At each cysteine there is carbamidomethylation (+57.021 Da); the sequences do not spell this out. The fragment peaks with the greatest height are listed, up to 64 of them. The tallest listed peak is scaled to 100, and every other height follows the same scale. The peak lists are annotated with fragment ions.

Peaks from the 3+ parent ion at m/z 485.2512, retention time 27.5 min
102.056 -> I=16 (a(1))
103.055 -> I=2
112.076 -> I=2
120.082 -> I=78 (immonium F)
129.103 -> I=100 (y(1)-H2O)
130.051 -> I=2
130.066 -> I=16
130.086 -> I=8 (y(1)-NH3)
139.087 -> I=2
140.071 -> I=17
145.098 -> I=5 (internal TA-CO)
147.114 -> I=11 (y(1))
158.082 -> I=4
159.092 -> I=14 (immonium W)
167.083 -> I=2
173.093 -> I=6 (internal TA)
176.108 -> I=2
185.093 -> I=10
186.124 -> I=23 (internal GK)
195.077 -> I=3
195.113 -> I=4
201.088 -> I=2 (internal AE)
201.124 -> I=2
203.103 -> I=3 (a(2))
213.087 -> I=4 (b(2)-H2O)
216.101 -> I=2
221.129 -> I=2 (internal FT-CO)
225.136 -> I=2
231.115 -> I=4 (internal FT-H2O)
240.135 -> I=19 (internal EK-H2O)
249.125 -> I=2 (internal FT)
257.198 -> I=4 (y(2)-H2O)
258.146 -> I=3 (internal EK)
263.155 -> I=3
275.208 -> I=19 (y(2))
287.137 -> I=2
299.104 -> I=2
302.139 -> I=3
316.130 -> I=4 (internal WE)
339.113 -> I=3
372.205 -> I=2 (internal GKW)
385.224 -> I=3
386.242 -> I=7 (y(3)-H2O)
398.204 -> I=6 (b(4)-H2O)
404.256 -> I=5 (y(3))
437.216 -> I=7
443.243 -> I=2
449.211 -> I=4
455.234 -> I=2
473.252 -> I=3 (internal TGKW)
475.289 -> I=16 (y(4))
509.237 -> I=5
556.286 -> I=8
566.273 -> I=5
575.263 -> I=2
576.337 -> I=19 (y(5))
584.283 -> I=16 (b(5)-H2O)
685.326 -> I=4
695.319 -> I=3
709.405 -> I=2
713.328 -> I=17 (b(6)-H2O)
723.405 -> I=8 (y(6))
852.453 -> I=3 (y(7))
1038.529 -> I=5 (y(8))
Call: ETGKWEFTAEKK (prob. 99%)
PTMs: none
Molecular formula: C66H100N16O21
Theoretical neutral mass: 1452.7249 Da
Error: +4.7 ppm
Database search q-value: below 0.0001

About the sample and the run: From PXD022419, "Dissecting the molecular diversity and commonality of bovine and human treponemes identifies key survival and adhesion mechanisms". The sample: material: cell pellet. The peptides come from proteins digested with trypsin. Instrument = Q Exactive.